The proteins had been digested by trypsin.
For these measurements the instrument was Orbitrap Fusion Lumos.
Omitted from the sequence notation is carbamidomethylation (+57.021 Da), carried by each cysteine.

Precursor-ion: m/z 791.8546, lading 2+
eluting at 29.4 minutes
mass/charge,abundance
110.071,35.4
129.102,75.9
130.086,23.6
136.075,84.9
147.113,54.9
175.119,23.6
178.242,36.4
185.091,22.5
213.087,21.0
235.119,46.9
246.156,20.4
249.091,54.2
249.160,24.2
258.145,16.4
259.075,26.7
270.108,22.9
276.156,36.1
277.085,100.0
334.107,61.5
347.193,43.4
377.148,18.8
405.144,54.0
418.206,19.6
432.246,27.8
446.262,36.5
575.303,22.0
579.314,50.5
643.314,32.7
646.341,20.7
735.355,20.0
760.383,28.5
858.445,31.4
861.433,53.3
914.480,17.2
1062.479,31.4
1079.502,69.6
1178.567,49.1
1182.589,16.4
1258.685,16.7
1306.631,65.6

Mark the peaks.
y(1) (147.113), y(2) (276.156), y(3) (347.193), y(4) (446.262), y(5) (575.303), y(6) (646.341), y(7) (760.383), y(8) (861.433), y(9) (1079.502), y(10) (1178.567), y(12) (1306.631), b(2) (277.085), b(3) (334.107), b(4) (405.144), y(1)-H2O (129.102), y(1)-NH3 (130.086), y(2)-H2O (258.145), y(9)-NH3 (1062.479), b(2)-CH4SO (213.087), b(2)-H2O (259.075), b(3)-CH4SO (270.108), a(2) (249.091), a(4) (377.148)

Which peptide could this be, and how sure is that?
M(ox)EGAVW(diox)TNAEVAEK 0.90